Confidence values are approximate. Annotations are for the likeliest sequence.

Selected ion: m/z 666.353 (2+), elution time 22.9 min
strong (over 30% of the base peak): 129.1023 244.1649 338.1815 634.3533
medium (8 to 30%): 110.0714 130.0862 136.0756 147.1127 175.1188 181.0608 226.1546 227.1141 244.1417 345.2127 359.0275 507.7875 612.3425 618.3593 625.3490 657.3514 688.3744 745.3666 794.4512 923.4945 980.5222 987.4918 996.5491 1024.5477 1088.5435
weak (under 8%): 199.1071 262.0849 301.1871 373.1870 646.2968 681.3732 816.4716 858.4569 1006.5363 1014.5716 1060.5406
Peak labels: y1+ (147.1127) | y2+ (244.1649) | y3+ (345.2127) | b2+ (244.1417) | b6+ (646.2968) | b7+ (745.3666) | b7++ (373.1870) | b8+ (858.4569) | b9+ (987.4918) | b10+ (1088.5435) | y1-H2O+ (129.1023) | y1-NH3+ (130.0862) | y2-H2O+ (226.1546) | b2-NH3+ (227.1141) | b8-CH4SO+ (794.4512) | b9-CH4SO+ (923.4945) | b10-CH4SO+ (1024.5477) | a10+ (1060.5406) | p-CH4SO++ (634.3533) | p-H2O++ (657.3514)
Candidates: {"SRPASM[Oxidation]VIETPK": 0.99}
Modified residues: oxidation on M6; Cleavages seen: 7 of 11; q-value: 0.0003; Source protein: GTPase-activating protein BEM2/IPL2 (BEM2, P39960); Taxon: Saccharomyces cerevisiae; Neutral mass: 1330.691 Da; Stretches of unproven order: S1-R2, P3-M6

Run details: organism=Saccharomyces cerevisiae. Conditions of this sample: material: purified Dot1p protein (gel band). Enzyme used for proteolysis: trypsin. Acquisition was done on Q Exactive HF.